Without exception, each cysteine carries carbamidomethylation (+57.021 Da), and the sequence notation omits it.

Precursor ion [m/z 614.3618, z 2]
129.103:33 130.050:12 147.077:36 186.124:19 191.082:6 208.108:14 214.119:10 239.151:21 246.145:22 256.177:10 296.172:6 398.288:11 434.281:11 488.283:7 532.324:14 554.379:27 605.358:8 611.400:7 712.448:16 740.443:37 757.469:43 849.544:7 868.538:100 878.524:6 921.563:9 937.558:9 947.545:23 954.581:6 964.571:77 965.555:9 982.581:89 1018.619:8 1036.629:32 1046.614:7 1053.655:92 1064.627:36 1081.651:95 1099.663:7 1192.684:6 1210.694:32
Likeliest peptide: VRGIKGEKNVQ 99%
Mods: none; Theoretical neutral mass: 1226.7095 Da; Precursor mass error: -0.4 ppm; Share of listed intensity explained: 74%; Observed mass: 1226.709 Da; Termini: one end was not made by the enzyme
Identified fragments: 147.077 y1 +Q, 246.145 y2 +V, 488.283 y4 +KN, 256.177 b2 +VR, 554.379 b5 +GIK, 611.400 b6 +G, 740.443 b7 +E, 868.538 b8 +K, 982.581 b9 +N, 1081.651 b10 +V, 130.050 y1-NH3, 239.151 b2-NH3, 296.172 b3-NH3, 964.571 b9-H2O, 965.555 b9-NH3, 1064.627 b10-NH3, 532.324 b10-H2O++, 712.448 a7, 954.581 a9, 1053.655 a10, 605.358 parent-H2O++, 186.124 int KG, 214.119 int NV

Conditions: Species of origin: Caenorhabditis elegans. The sample: strain: syp-4::ha(ie29); gfp::cosa-1(meIs8); genotype: HA-tagged SYP-4, GFP-tagged COSA-1; material: meiotic nuclei from germline; time: young adult (48 hours after L1); medium: peptone-enriched nematode growth medium with E. coli OP50; treatment: bait: anti-HA antibody (SYP-4::HA); extract: anti-HA immunoprecipitation, in-gel digestion. Protein cleavage by chymotrypsin.